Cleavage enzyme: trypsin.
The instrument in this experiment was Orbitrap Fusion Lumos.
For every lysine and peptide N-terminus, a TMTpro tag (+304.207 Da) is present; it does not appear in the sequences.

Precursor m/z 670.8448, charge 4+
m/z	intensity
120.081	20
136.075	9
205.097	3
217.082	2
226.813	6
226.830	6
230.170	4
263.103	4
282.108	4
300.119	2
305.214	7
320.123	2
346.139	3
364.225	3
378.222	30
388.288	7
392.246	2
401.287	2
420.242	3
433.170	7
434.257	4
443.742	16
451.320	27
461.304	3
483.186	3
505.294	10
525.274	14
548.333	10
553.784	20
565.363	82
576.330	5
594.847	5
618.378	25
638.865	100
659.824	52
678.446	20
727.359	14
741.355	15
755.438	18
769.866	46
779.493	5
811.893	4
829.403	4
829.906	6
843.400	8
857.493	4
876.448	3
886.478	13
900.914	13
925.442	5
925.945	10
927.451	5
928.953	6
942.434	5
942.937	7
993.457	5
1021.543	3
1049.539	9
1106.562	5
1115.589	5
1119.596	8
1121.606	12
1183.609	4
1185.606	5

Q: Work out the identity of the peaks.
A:
451.320  y1 +K
565.363  y2 +N
678.446  y3 +I
779.493  y4 +T
434.257  b1 +E
505.294  b2 +A
618.378  b3 +I
755.438  b4 +H
378.222  b4++
886.478  b5 +M
443.742  b5++
1049.539  b6 +Y
525.274  b6++
1106.562  b7 +G
553.784  b7++
659.824  b9++ +PD
741.355  b10++ +Y
769.866  b11++ +G
843.400  b12++ +F
900.914  b13++ +D
548.333  y2-NH3
1185.606  b8-H2O
942.434  b14-H2O++
1021.543  a6
205.097  internal GF
217.082  internal DT
263.103  internal FD
320.123  internal GFD
433.170  internal YGPD
483.186  internal DYGF
120.081  Imm-F
136.075  Imm-Y
305.214  cleaved tag
942.937  b14-H2O++ isotope

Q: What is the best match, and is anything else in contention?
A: EAIHMYGPDYGFDTTINK
Conf.: firm, 99%

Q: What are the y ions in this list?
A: y1, y2, y3 and y4.